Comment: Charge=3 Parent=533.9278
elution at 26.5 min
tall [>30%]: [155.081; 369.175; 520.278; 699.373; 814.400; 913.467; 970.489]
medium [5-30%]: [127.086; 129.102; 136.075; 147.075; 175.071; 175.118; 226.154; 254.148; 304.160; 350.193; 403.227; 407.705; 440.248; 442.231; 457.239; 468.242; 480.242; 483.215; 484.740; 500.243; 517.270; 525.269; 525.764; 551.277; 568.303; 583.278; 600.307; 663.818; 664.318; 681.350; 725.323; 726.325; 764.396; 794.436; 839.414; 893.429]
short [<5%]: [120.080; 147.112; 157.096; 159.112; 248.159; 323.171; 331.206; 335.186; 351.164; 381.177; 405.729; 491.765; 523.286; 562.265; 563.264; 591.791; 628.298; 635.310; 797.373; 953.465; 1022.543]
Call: SSVGSC(+57.02)DIIQDYKK
Conf.: highly likely
Chemical formula: C67H110N18O25S
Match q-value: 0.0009
Source protein: BTB domain-containing protein (ivns-1, Q21854)
Position in protein: 351-364
Taxon: Caenorhabditis elegans
Neutral mass: 1598.762 Da
Order taken from the database: D7-I8, Q10-K13
Labelled peaks: y1-H2O at 129.10, immonium Y at 136.08, a2 at 147.08, y1 at 147.11, b2 at 175.07, y9-NH3++ at 583.28, y9++ at 591.79, y10++ at 635.31, y11++ at 663.82, y11++ isotope at 664.32, y5 at 681.35, y6 at 794.44, y8 at 1022.54

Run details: The biological material was derived from Caenorhabditis elegans. The peptides result from digestion with trypsin. Acquired on Orbitrap Exploris 480 with HCD.